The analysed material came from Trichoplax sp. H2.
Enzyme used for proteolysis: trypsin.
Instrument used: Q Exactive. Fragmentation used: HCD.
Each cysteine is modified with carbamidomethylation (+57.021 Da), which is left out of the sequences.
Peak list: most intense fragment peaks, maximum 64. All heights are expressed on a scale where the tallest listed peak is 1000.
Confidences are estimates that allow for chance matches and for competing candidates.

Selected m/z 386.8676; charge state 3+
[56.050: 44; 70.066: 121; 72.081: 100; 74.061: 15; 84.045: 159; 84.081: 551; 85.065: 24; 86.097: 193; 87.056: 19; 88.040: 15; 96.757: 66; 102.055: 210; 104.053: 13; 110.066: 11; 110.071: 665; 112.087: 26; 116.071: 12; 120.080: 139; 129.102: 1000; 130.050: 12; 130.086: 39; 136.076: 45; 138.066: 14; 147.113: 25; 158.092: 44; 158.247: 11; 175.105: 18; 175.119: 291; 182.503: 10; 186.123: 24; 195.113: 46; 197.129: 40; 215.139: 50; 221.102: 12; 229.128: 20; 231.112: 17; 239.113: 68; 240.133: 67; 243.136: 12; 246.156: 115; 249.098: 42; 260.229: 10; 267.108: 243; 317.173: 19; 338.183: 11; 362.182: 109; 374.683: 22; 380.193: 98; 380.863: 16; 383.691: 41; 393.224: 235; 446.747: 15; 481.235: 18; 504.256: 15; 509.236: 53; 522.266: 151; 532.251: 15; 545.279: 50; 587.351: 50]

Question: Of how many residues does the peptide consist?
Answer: It contains 9 residues.

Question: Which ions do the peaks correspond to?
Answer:
m/z 84.045: Imm-E-H2O
m/z 84.081: Imm-K-NH3
m/z 86.097: Imm-L/I
m/z 102.055: Imm-E
m/z 110.071: Imm-H
m/z 112.087: Imm-R-NH3
m/z 120.080: Imm-F
m/z 158.092: y_1-NH3+
m/z 175.119: y_1+
m/z 215.139: int(EI-CO)
m/z 229.128: y_2-NH3+
m/z 239.113: a_2+
m/z 243.136: int(EI)
m/z 246.156: y_2+
m/z 249.098: b_2-H2O+
m/z 267.108: b_2+
m/z 317.173: y_5-NH3++
m/z 362.182: b_3-H2O+
m/z 374.683: b_6-H2O++
m/z 380.193: b_3+
m/z 380.863: prec-H2O+++
m/z 383.691: b_6++
m/z 393.224: y_3+
m/z 446.747: y_7++
m/z 504.256: y_4-H2O+
m/z 509.236: b_4+
m/z 522.266: y_4+

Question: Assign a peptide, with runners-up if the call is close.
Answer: HEIEKEFAR (99%)

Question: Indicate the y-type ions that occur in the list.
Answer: y1, y2, y3, y4 and y7.

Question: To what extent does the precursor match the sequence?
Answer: -1.7 ppm, based on a calculated m/z of 386.8683.

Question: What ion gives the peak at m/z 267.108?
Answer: The ion observed at m/z 267.108 is b_2+. It represents the first 2 residues (HE), charge 1+.

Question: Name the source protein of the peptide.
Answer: RRM domain-containing protein (TRIADDRAFT_64092, B3S183, Trichoplax adhaerens), residues 19 to 27.